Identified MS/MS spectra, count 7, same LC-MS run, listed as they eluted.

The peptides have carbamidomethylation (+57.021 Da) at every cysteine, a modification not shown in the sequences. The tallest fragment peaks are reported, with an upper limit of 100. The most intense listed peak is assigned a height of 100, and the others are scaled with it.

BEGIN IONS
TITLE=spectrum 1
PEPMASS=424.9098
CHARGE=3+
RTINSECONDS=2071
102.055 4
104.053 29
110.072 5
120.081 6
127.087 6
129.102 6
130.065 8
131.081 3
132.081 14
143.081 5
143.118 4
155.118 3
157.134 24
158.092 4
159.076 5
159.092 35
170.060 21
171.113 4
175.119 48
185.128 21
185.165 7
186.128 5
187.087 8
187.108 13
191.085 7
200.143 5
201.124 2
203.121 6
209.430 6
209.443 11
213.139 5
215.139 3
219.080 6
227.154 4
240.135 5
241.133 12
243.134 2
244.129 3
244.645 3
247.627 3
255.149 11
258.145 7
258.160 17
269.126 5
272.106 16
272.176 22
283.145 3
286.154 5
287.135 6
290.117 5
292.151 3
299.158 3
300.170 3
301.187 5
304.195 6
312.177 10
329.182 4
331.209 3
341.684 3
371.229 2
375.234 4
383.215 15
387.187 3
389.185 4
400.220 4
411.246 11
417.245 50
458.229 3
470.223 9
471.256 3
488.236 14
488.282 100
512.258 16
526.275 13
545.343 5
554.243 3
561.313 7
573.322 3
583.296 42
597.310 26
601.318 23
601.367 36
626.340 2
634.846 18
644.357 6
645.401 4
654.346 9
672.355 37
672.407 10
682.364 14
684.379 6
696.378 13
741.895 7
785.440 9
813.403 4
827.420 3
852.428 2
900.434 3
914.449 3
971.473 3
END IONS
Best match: KEETLALALER
Assignment confidence: 0.99
Matched peaks: 102.055 immonium E; 158.092 y1-17; 175.119 y1; 240.135 b2-18; 244.645 y4(2+); 258.145 b2; 286.154 y2-18; 287.135 y2-17; 301.187 y5(2+); 387.187 b3; 400.220 y3-17; 417.245 y3; 470.223 b4-18; 471.256 y4-17; 488.236 b4; 488.282 y4; 573.322 a5; 601.318 b5; 601.367 y5; 644.357 a6; 654.346 b6-18; 672.355 b6; 672.407 y6; 785.440 b7
Probable second peptide in the scan: WIASMVAEAHR (3+, m/z 424.22): 300.170 b2; 312.177 y2; 383.215 y3; 512.258 y4; 583.296 y5; 682.364 y6; 813.403 y7; 900.434 y8; 971.473 y9

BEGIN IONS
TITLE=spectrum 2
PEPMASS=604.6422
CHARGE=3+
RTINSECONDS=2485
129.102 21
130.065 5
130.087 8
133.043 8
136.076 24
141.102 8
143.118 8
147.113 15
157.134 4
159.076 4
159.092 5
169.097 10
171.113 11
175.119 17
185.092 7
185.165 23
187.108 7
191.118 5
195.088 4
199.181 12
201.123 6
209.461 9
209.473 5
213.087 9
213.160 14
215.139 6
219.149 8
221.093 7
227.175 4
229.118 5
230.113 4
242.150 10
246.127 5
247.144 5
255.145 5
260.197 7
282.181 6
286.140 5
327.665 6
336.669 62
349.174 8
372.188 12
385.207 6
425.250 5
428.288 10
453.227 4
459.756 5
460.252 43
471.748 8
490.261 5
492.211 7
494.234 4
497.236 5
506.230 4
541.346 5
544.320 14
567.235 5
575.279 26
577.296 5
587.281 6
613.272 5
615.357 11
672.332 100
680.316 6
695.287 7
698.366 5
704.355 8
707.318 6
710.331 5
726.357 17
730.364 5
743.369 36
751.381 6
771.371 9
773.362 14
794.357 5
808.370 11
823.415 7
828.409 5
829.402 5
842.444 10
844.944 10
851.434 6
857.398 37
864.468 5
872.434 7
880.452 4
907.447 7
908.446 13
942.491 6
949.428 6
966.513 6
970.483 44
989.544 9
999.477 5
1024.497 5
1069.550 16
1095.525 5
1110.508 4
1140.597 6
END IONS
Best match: FAAEHGLMLVAPDTSPR
Assignment confidence: 0.99
Matched peaks: 141.102 int AP-28; 169.097 int AP; 175.119 y1; 185.092 int SP; 185.165 int LV-28; 191.118 a2; 195.088 int HG; 213.087 int PD; 213.160 int LV; 255.145 y2-17; 286.140 int TSP; 327.665 y6-18(2+); 336.669 y6(2+); 372.188 y7(2+); 460.252 y4; 575.279 y5; 613.272 b6; 672.332 y6; 698.366 a7; 726.357 b7; 743.369 y7; 829.402 a8; 842.444 y8; 857.398 b8; 942.491 a9; 970.483 b9; 1069.550 b10; 1140.597 b11
Probable second peptide in the scan: IGAHDWQVIVGTGHSPEHACLYCPALK (5+, m/z 604.10): 147.113 y1; 171.113 b2; 242.150 b3; 260.197 y2; 428.288 y4; 494.234 b5; 680.316 b6; 751.381 y6; 808.370 b7; 864.468 y7; 907.447 b8; 1024.497 y8

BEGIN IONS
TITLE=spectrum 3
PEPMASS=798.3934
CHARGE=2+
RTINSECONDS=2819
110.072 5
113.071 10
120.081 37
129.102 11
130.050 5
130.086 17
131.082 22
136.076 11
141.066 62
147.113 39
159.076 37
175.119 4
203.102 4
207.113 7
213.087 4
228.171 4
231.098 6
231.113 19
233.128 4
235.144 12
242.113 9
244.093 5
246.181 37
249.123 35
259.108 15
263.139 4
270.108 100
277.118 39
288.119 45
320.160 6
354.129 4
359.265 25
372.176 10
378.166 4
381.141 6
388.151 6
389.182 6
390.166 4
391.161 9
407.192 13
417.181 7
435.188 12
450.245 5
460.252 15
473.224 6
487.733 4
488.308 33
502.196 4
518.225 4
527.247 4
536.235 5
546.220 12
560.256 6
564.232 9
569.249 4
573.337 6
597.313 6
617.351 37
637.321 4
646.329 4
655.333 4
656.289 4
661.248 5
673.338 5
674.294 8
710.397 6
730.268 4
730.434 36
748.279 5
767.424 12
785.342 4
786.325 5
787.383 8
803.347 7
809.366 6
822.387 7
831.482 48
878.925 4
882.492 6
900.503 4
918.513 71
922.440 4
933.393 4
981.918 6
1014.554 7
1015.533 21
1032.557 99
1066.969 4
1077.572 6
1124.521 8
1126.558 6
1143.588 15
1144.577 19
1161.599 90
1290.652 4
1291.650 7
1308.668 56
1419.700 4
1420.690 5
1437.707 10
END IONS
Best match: GTEFENSTLEEIVK
Assignment confidence: 0.99
Matched peaks: 120.081 immonium F; 129.102 y1-18; 130.086 y1-17; 131.082 a2; 141.066 b2-18; 147.113 y1; 159.076 b2; 203.102 int TE-28; 213.087 int TE-18; 228.171 y2-18; 231.098 int TE; 244.093 int EN; 246.181 y2; 249.123 int EF-28; 259.108 int EF-18; 270.108 b3-18; 277.118 int EF; 288.119 b3; 359.265 y3; 372.176 int LEE; 378.166 int TEF; 391.161 int FEN; 407.192 a4; 417.181 b4-18; 435.188 b4; 473.224 int TLEE; 488.308 y4; 536.235 a5; 546.220 b5-18; 564.232 b5; 617.351 y5; 646.329 y11-17(2+); 661.248 b6-17; 730.434 y6; 748.279 b7-17; 831.482 y7; 900.503 y8-18; 918.513 y8; 1014.554 y9-18; 1015.533 y9-17; 1032.557 y9; 1143.588 y10-18; 1144.577 y10-17; 1161.599 y10; 1290.652 y11-18; 1291.650 y11-17; 1308.668 y11; 1419.700 y12-18; 1420.690 y12-17; 1437.707 y12

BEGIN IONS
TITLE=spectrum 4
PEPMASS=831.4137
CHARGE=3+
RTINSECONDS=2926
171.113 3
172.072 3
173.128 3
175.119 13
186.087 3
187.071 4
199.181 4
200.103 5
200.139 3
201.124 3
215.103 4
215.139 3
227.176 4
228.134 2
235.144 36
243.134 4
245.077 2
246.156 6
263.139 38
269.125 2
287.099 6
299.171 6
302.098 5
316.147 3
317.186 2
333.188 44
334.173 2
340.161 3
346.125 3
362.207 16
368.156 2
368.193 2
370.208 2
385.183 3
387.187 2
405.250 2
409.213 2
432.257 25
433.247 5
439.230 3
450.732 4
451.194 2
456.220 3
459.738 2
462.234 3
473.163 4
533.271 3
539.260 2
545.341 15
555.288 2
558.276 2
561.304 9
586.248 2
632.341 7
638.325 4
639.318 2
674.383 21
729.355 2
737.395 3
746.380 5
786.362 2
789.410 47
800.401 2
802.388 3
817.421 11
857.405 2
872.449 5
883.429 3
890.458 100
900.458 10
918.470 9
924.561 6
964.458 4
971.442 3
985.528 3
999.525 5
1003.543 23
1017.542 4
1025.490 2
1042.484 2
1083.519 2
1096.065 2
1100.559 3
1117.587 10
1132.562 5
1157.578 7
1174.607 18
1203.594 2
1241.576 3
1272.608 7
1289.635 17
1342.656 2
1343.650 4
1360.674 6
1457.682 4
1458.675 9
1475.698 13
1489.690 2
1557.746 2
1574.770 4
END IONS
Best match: YVVAQANATVDADGNLTDELVSAR
Assignment confidence: 0.99
Matched peaks: 171.113 int VA; 172.072 int GN; 173.128 int TV-28; 175.119 y1; 186.087 int AN; 187.071 int DA; 200.103 int AQ; 200.139 int NL-28; 201.124 int TV; 215.103 int VD; 215.139 int LT; 228.134 int NL; 235.144 a2; 243.134 int EL; 245.077 int DE; 246.156 y2; 263.139 b2; 287.099 int DGN; 299.171 int VAQ; 302.098 int DAD; 333.188 y3; 346.125 int TDE; 362.207 b3; 370.208 int VAQA; 385.183 int AQAN; 387.187 int ATVD; 405.250 a4; 432.257 y4; 433.247 b4; 545.341 y5; 561.304 b5; 632.341 b6; 674.383 y6; 729.355 b7-17; 746.380 b7; 789.410 y7; 800.401 b8-17; 817.421 b8; 872.449 y8-18; 890.458 y8; 900.458 b9-18; 918.470 b9; 985.528 y9-18; 999.525 b10-18; 1003.543 y9; 1017.542 b10; 1100.559 y10-17; 1117.587 y10; 1132.562 b11; 1157.578 y11-17; 1174.607 y11; 1203.594 b12; 1272.608 y12-17; 1289.635 y12; 1342.656 y13-18; 1343.650 y13-17; 1360.674 y13; 1457.682 y14-18; 1458.675 y14-17; 1475.698 y14; 1489.690 b15; 1557.746 y15-17; 1574.770 y15

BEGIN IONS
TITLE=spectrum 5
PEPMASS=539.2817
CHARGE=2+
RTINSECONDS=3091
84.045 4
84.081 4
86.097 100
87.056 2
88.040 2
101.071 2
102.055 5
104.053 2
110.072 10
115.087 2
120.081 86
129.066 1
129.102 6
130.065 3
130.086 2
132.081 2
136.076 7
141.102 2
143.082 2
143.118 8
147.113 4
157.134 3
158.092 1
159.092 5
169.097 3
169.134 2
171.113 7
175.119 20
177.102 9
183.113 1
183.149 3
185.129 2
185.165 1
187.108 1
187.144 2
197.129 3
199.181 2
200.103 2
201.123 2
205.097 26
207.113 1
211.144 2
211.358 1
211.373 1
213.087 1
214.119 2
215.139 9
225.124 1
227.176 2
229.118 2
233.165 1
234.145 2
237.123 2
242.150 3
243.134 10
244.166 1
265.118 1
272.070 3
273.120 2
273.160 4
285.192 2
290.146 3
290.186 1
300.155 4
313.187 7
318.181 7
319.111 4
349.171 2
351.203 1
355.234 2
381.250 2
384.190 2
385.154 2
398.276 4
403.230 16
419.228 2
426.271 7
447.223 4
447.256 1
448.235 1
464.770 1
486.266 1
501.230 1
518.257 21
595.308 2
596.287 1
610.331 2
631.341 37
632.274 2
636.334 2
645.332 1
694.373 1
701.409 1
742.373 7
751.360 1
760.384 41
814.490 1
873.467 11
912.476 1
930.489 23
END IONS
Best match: FGLELDLDR
Assignment confidence: 0.99
Matched peaks: 84.045 immonium E-18; 86.097 immonium L/I; 88.040 immonium D; 102.055 immonium E; 120.081 immonium F; 143.118 int GL-28; 158.092 y1-17; 171.113 int GL; 175.119 y1; 177.102 a2; 201.123 int LD-28; 205.097 b2; 215.139 int LE-28; 225.124 int LE-18; 229.118 int LD; 243.134 int LE; 273.120 y2-17; 290.146 y2; 290.186 a3; 300.155 int GLE; 318.181 b3; 403.230 y3; 419.228 a4; 447.223 b4; 501.230 y4-17; 518.257 y4; 631.341 y5; 742.373 y6-18; 760.384 y6; 873.467 y7; 912.476 y8-18; 930.489 y8

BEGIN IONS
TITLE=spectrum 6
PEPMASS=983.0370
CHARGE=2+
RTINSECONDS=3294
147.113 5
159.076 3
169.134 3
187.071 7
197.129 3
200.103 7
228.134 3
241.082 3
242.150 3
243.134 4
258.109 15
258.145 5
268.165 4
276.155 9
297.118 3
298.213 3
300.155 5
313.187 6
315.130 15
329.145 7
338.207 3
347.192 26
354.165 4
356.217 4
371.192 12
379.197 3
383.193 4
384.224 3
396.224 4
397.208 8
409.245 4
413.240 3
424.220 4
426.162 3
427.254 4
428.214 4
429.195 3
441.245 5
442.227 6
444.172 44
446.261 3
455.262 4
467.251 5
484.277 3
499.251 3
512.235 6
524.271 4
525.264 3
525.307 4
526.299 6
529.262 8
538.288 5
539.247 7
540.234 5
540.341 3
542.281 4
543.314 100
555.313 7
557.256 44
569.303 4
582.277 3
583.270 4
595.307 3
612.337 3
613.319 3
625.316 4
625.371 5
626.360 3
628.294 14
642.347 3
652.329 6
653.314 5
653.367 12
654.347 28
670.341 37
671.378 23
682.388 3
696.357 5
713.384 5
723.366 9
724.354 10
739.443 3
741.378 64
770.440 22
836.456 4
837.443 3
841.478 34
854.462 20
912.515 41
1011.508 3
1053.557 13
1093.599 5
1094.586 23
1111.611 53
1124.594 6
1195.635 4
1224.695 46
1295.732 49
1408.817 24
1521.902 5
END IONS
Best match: DAQELLAIQAAAVQPVAEK
Assignment confidence: 0.99
Matched peaks: 147.113 y1; 159.076 a2; 169.134 int PV-28; 187.071 b2; 197.129 int PV; 200.103 int AQ; 228.134 int VQ; 242.150 int IQ; 243.134 int EL; 258.109 int QE; 258.145 y2-18; 268.165 int PVA; 276.155 y2; 297.118 b3-18; 298.213 int LLA; 300.155 int VAE; 313.187 int AIQ; 315.130 b3; 329.145 int AQE; 338.207 int ELL-18; 347.192 y3; 356.217 int ELL; 371.192 int QEL; 384.224 int AIQA; 396.224 int AVQP; 397.208 int PVAE; 426.162 b4-18; 427.254 int ELLA; 442.227 int AQEL; 444.172 b4; 446.261 y4; 484.277 int QELL; 525.307 y5-18; 529.262 a5; 539.247 b5-18; 540.234 b5-17; 543.314 y5; 557.256 b5; 642.347 a6; 652.329 b6-18; 653.314 b6-17; 653.367 y6-18; 654.347 y6-17; 670.341 b6; 671.378 y6; 713.384 a7; 723.366 b7-18; 724.354 b7-17; 741.378 b7; 770.440 y7; 836.456 b8-18; 837.443 b8-17; 841.478 y8; 854.462 b8; 912.515 y9; 1053.557 b10; 1093.599 y11-18; 1094.586 y11-17; 1111.611 y11; 1124.594 b11; 1195.635 b12; 1224.695 y12; 1295.732 y13; 1408.817 y14; 1521.902 y15

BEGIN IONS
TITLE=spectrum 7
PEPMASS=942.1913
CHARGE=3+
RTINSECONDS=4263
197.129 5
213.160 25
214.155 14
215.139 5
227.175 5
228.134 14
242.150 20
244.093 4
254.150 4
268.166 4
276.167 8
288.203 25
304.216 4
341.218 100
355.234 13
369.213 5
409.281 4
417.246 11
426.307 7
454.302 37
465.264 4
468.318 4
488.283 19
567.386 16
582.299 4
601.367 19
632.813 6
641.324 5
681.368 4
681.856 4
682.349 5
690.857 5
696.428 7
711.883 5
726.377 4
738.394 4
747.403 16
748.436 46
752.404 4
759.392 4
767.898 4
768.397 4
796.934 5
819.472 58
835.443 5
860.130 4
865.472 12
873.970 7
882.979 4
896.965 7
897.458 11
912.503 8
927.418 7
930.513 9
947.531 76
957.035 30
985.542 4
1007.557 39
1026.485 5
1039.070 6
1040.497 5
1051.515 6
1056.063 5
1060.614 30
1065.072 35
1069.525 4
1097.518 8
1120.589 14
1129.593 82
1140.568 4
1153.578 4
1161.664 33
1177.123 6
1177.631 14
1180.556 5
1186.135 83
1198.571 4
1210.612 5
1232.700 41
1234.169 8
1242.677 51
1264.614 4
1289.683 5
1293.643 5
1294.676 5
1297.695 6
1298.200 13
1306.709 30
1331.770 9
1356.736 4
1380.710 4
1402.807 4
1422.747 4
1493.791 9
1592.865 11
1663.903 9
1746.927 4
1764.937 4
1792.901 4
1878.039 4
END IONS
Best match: LVQLLEDTPREQAVATLQAFIAEIR
Assignment confidence: 0.99
Matched peaks: 197.129 int TL-18; 213.160 b2; 214.155 int QL-28; 215.139 int TL; 227.175 int LL; 228.134 int VQ; 242.150 int QL; 288.203 y2; 341.218 b3; 355.234 int QLL; 417.246 y3; 426.307 a4; 454.302 b4; 465.264 y8-18(2+); 488.283 y4; 567.386 b5; 582.299 int PREQA; 601.367 y5; 681.368 int PREQAV; 696.428 b6; 711.883 b12(2+); 738.394 b13-18(2+); 747.403 b13(2+); 748.436 y6; 796.934 b14(2+); 819.472 y7; 873.970 b16-18(2+); 882.979 b16(2+); 912.503 b8; 930.513 y8-17; 947.531 y8; 957.035 y17(2+); 1007.557 y18(2+); 1039.070 b19(2+); 1056.063 y19-18(2+); 1060.614 y9; 1065.072 y19(2+); 1120.589 y20-18(2+); 1129.593 y20(2+); 1161.664 y10; 1177.123 y21-18(2+); 1177.631 y21-17(2+); 1186.135 y21(2+); 1232.700 y11; 1234.169 y22-17(2+); 1242.677 y22(2+); 1297.695 y23-18(2+); 1298.200 y23-17(2+); 1306.709 y23(2+); 1331.770 y12; 1402.807 y13; 1422.747 b12; 1493.791 b13; 1592.865 b14; 1663.903 b15; 1746.927 b16-18; 1764.937 b16; 1878.039 b17

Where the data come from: The analysed material came from Cupriavidus necator H16. For digestion, trypsin was used. Setup: Q Exactive HF, HCD.